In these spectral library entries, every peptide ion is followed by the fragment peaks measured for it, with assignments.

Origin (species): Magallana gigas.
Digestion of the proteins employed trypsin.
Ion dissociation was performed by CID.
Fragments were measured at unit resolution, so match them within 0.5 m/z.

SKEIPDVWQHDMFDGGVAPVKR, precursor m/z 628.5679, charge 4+
[
- 392.30 / 68
- 393.10 / 38
- 458.40 / 84 (b4)
- 477.31 / 38
- 499.42 / 217 (y4)
- 500.44 / 48 (y4 iso1)
- 513.81 / 38
- 570.45 / 126 (y5)
- 589.23 / 40
- 602.90 / 47
- 606.65 / 47
- 610.68 / 45
- 612.42 / 60
- 615.07 / 549 (y16+++ or b16+++)
- 617.00 / 40
- 619.57 / 60
- 620.20 / 61
- 646.73 / 66
- 670.36 / 81 (b6)
- 671.50 / 51
- 679.60 / 52
- 685.81 / 999 (y18+++)
- 715.23 / 143 (y13++)
- 723.08 / 118 (y19+++)
- 723.75 / 191
- 745.32 / 54
- 760.26 / 247
- 761.03 / 110
- 766.11 / 179 (y20+++)
- 766.78 / 271
- 770.67 / 57
- 864.94 / 59 (b14++)
- 865.57 / 72
- 872.28 / 67 (y15++)
- 922.20 / 320 (b16++)
- 923.10 / 60
- 971.78 / 129 (b17++)
- 972.64 / 42
- 1027.90 / 122 (y18++)
- 1028.71 / 40
]
Certainty: 0.99